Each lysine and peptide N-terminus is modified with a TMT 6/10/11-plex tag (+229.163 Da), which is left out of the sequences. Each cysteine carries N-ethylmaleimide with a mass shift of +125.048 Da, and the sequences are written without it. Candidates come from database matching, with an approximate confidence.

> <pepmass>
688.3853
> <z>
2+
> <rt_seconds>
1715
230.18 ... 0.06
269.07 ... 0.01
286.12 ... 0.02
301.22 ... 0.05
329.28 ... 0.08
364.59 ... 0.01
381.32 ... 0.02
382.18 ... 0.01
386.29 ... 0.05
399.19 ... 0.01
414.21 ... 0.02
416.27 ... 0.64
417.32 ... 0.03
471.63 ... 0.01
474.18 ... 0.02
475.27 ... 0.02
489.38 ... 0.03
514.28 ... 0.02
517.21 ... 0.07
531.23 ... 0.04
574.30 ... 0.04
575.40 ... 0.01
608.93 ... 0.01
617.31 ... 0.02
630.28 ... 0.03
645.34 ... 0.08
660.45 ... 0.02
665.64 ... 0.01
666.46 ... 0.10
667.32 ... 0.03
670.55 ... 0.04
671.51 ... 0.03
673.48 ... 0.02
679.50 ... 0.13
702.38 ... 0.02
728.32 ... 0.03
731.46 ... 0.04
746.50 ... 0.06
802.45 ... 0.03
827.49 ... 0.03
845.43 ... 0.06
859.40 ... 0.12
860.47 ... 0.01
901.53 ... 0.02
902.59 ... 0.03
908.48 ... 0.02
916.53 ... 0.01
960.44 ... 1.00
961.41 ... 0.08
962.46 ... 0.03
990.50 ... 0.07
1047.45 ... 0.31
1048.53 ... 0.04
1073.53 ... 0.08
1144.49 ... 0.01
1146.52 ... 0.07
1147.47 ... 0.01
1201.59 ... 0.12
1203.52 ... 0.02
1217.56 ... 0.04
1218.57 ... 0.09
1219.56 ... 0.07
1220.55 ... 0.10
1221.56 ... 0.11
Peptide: VGMGATVDIQR (prob. 99%)
Mods: only the fixed ones; Chemical formula: C55[13C]4H103N16[15N]O18S; Calculated monoisotopic mass: 1374.7492 Da; Mass error: +5.0 ppm; Backbone bonds with an ion: 10 of 10; Organism: Mus musculus; Measured neutral mass: 1374.756 Da; Residues whose order the peaks leave open: none
Fragment ions: y3 416.27 | y4 531.23 | y5 630.28 | y6 731.46 | y7 802.45 | y8 859.40 | y9 990.50 | y10 1047.45 | b1 329.28 | b2 386.29 | b3 517.21 | b4 574.30 | b5 645.34 | b6 746.50 | b7 845.43 | b8 960.44 | b9 1073.53 | b10 1201.59 | y2-NH3 286.12 | b6-H2O 728.32 | b7-H2O 827.49 | a1 301.22 | a3 489.38 | parent-H2O^2 679.50 | y3 13C 417.32 | b4 13C 575.40 | y8 13C 860.47 | b8 13C 961.41 | y10 13C 1048.53

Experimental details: The material is from Mus musculus. Cleavage enzyme: trypsin. Tandem mass spectra were obtained on LTQ Orbitrap Velos by means of CID fragmentation. The fragment scans are low resolution (about ±0.5 m/z).